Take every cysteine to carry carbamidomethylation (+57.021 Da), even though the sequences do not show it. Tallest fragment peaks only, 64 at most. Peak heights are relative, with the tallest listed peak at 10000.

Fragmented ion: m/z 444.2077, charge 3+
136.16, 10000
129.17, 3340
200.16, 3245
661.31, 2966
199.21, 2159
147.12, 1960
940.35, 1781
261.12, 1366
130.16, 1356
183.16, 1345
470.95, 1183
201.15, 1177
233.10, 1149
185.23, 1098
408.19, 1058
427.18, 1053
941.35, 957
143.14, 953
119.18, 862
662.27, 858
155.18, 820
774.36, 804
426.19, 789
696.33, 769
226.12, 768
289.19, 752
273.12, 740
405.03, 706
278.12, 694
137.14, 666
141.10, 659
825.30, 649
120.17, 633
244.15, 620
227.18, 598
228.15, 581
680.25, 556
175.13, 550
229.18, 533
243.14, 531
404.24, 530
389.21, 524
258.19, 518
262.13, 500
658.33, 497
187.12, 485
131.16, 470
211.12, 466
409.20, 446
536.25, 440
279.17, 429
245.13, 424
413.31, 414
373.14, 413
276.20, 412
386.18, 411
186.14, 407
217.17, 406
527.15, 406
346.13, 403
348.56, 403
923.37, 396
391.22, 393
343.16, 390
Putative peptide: YNIDECKFNK
Confidence: very high, 99%
Competing matches: -
Modified residues: only the fixed ones; Share of listed intensity explained: 44%; Measured neutral mass: 1329.601 Da; Order not fixed by the main ion series: Y1-N2
Ions assigned:
- imm(Y), 136.16
- y1-H2O, 129.17
- y1, 147.12
- y7, 940.35
- y2, 261.12
- y7++, 470.95
- y5+++, 233.10
- y3, 408.19
- y7 M+1, 941.35
- y5, 696.33
- b2, 278.12
- y6, 825.30
- y2-NH3, 244.15
- y2-H2O, 243.14
- y4, 536.25
- y6++, 413.31
- b3-H2O, 373.14
- y5++, 348.56
- b7, 923.37

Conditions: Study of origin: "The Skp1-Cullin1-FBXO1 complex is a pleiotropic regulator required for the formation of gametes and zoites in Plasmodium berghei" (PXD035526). Organism(s): Plasmodium berghei anka. Sample details: strain: ANKA; extract: anti-HA co-immunoprecipitation. Fragment tolerance: 0.5 m/z.